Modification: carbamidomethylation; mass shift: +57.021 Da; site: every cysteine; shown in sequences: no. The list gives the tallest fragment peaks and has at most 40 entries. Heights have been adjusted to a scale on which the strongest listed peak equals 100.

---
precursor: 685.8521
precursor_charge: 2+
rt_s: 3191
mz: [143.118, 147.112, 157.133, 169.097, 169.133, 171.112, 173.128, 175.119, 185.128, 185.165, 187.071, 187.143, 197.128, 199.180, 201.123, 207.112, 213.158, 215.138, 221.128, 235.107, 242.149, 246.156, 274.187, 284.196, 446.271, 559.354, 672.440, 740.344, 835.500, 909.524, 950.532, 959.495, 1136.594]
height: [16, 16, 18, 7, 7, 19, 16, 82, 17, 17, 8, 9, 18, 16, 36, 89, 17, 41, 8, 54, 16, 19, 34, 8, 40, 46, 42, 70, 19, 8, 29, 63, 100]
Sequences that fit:
1) YAGEDYLILSAR (99%)
Modified residues: none
Elemental formula: C62H95N15O20
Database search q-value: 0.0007
Order not fixed by the main ion series: Y1-A2, G3-E4, L9-S10
Marked peaks: 173.128 internal LS-CO, 175.119 y(1), 187.071 internal GE, 201.123 internal LS, 207.112 a(2), 235.107 b(2), 246.156 y(2), 446.271 y(4), 559.354 y(5), 672.440 y(6), 835.500 y(7), 950.532 y(8), 1136.594 y(10)

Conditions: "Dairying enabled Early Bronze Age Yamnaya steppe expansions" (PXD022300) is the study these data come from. Experimental condition: organism: Homo sapiens; material: dental calculus (ancient). Proteolysis was carried out with trypsin. MS/MS acquired on Q Exactive HF.